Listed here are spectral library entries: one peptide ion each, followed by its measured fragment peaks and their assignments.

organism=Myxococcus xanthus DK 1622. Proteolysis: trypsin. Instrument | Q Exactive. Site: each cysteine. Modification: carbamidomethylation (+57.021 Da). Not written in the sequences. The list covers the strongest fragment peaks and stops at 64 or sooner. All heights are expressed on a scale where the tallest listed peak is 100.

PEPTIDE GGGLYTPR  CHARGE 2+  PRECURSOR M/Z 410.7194
66.763 5
70.066 13 imm P
72.082 29
74.061 3 imm T
84.045 4
84.081 5
86.097 100 imm L/I
87.056 7 a2
88.040 2
102.055 4
104.053 6
110.072 10
112.087 2 imm R-NH3
115.050 9 b2
120.081 4
127.050 4
127.087 2
129.102 7
130.087 2
136.076 14 imm Y
141.102 2
143.118 20 int GL-CO
147.113 3
157.134 2
158.093 2 y1-NH3
166.061 5
169.097 2
171.113 5 int GL
172.072 11 b3
173.092 4
173.129 2
175.119 16 y1
183.113 3
186.124 2
187.108 2
217.082 4
228.134 2 int GGL
239.151 2
240.135 2
245.077 2
246.156 3
249.160 2
251.150 3
255.145 10 y2-NH3
257.161 18 a4
265.118 2 int YT
268.645 2 y4²⁺
272.172 11 y2
285.157 3 b4
329.193 4
343.172 5
355.208 11 y3-H2O
373.219 16 y3
442.241 6
462.230 4
492.257 5
518.272 9 y4-H2O
536.283 47 y4
555.324 4
572.352 8
577.249 4
606.330 2
649.367 3 y5
706.385 3 y6
Estimated probability: 99%

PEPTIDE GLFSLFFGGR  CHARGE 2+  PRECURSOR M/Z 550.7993
84.082 1
86.097 43 imm L/I
110.072 2
115.087 1
120.081 100 imm F
126.120 1
129.103 2
136.075 1
143.118 36 a2
143.128 2
145.130 2
158.092 2 y1-NH3
171.113 18 b2
173.128 2 int SL-CO
175.119 7 y1
183.149 4
201.123 1 int SL
207.113 7 int FS-CO
211.144 6
217.097 2 int FS-H2O
227.246 2
232.141 1 y2
233.165 2
235.107 9 int FS
239.095 2
239.174 2
240.134 2
258.146 2
267.150 2
272.135 4 y3-NH3
273.160 2
289.162 11 y3
318.181 6 b3
324.227 5
330.180 4 int LFS-H2O
342.178 1
348.192 2 int LFS
353.219 2
387.203 5 b4-H2O
405.214 2 b4
419.202 5 y4-NH3
436.230 20 y4
583.298 47 y5
655.830 2
696.383 19 y6
783.413 37 y7
793.385 2
912.469 2 y8-H2O
930.482 14 y8
Estimated probability: 99%